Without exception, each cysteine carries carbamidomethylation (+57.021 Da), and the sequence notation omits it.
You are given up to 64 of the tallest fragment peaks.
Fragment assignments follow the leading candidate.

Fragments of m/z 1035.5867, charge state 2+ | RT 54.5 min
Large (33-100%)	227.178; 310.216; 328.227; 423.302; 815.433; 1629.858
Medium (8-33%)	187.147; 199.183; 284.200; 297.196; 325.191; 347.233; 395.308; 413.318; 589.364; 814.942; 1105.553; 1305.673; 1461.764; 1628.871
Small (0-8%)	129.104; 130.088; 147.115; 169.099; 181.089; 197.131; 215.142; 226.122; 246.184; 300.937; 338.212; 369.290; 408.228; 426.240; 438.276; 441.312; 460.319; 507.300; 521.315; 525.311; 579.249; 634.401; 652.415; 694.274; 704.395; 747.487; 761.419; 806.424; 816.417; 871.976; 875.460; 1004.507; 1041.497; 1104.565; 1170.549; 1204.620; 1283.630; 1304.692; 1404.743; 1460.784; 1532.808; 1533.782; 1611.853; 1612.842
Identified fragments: 129.104 (y1-H2O) | 130.088 (y1-NH3) | 147.115 (y1) | 169.099 (internal PA) | 187.147 (internal IT-CO) | 197.131 (internal IT-H2O) | 199.183 (a2) | 215.142 (internal IT) | 226.122 (internal PAG) | 227.178 (b2) | 246.184 (y2) | 310.216 (b3-H2O) | 325.191 (internal PAGV) | 328.227 (b3) | 347.233 (y3) | 413.318 (a4) | 423.302 (b4-H2O) | 426.240 (internal PAGVT) | 441.312 (b4) | 460.319 (y4) | 525.311 (internal PAGVTV) | 589.364 (y5) | 704.395 (y6) | 747.487 (b8-H2O) | 761.419 (y7) | 806.424 (y16-H2O²⁺) | 815.433 (y16²⁺) | 871.976 (y17²⁺) | 875.460 (y8) | 1004.507 (y9) | 1105.553 (y10) | 1204.620 (y11) | 1305.673 (y12) | 1404.743 (y13) | 1461.764 (y14) | 1532.808 (y15) | 1611.853 (y16-H2O) | 1612.842 (y16-NH3) | 1629.858 (y16)
Top hit: IITIPAGVTVTENGN[Deamidated]EITVK (confident, 98%)
Theoretical neutral mass: 2069.1256 Da
Error: +16.1 ppm
Explained intensity: 83%
Backbone bonds with an ion: 18 of 19
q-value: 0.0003
Neutral mass: 2069.159 Da
Order taken from the database: none

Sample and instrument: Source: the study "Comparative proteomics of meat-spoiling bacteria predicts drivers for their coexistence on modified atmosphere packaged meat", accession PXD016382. Sample conditions: material: bacterial cells; medium: meat simulation medium; time: exponential growth phase. Protein cleavage by trypsin. The measurements used Q Exactive HF-X as the mass spectrometer and HCD for fragmentation.